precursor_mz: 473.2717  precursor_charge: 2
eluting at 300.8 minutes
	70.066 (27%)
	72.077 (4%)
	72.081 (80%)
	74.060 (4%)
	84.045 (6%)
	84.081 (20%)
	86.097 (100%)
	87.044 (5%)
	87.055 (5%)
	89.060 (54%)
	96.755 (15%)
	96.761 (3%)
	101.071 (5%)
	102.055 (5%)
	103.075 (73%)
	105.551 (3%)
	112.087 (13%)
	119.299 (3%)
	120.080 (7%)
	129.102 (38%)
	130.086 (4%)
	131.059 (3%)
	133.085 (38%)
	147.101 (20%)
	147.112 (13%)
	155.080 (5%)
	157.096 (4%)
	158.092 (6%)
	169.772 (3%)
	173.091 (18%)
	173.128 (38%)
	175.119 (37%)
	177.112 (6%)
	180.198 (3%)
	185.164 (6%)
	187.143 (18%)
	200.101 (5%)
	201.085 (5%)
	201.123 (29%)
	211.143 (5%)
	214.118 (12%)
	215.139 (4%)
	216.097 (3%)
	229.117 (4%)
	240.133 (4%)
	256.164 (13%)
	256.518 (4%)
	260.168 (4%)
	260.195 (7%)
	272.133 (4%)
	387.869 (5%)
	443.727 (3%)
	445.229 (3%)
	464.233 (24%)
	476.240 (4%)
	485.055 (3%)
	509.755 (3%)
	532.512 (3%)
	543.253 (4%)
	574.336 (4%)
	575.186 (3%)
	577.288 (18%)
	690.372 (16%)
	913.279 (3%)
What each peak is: 175.12 is y1, 476.24 is y4, 577.29 is y5, 690.37 is y6, 157.10 is b2, 256.16 is b3, 158.09 is y1-NH3, 272.13 is y2-H2O, 129.10 is a2, 72.08 is V immonium, 74.06 is T immonium, 86.10 is L/I immonium, 112.09 is R-NH3 immonium
Proposed peptides: {"VGVLTVSDR": "98%"}
Mods: none; Chemical formula: C40H72N12O14; Theoretical neutral mass: 944.5291 Da; Error: -0.3 ppm; Intensity explained: 38%; Bonds covered: 5 of 8; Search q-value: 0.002; Protein match: Gephyrin (TRIADDRAFT_61235, B3SAE9); Protein positions: 8-16

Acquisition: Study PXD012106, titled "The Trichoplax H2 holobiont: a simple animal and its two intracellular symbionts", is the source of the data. The specimen is from Trichoplax sp. H2. Recorded for this sample: material: whole animals. Peptides were generated by digestion with trypsin. Spectra were recorded on Q Exactive using HCD fragmentation.